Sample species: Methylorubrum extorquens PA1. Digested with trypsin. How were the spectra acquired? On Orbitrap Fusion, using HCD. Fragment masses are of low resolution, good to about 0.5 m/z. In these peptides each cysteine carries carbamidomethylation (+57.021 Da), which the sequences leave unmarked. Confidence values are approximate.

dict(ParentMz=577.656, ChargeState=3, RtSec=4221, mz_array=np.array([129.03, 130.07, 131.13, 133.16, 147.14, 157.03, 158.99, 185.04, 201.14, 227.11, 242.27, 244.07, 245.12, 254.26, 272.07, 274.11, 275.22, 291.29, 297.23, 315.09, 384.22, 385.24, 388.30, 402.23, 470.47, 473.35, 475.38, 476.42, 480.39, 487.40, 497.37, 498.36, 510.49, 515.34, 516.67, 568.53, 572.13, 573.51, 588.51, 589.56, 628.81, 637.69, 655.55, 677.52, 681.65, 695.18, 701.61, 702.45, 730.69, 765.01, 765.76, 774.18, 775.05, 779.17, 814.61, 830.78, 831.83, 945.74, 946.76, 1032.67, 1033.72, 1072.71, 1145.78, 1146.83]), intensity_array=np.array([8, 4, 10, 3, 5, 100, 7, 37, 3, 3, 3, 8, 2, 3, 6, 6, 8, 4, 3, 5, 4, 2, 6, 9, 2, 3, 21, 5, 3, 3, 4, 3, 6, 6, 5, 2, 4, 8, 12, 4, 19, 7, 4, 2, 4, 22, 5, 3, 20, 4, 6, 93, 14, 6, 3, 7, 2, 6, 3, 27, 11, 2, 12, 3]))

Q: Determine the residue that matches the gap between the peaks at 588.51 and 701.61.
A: gap=113.10; residue=leucine or isoleucine (L/I); residue mass=113.08

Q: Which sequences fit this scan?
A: ALSADQLSDELISLKK (0.99)

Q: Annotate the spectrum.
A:
ion	m/z
y1	147.14
a2	157.03
b2	185.04
b3-18	254.26
y2	275.22
y3	388.30
y8^2+	473.35
y4	475.38
y4 iso1	476.42
y10^2+	573.51
y5	588.51
y5 iso1	589.56
y12^2+	695.18
y6	701.61
y6 iso1	702.45
y13^2+	730.69
y14^2+	774.18
y8	945.74
y8 iso1	946.76
y9	1032.67
y9 iso1	1033.72
y10	1145.78
y10 iso1	1146.83

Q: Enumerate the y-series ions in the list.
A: y1, y2, y3, y4, y5, y6, y8, y9, y10, y12, y13 and y14.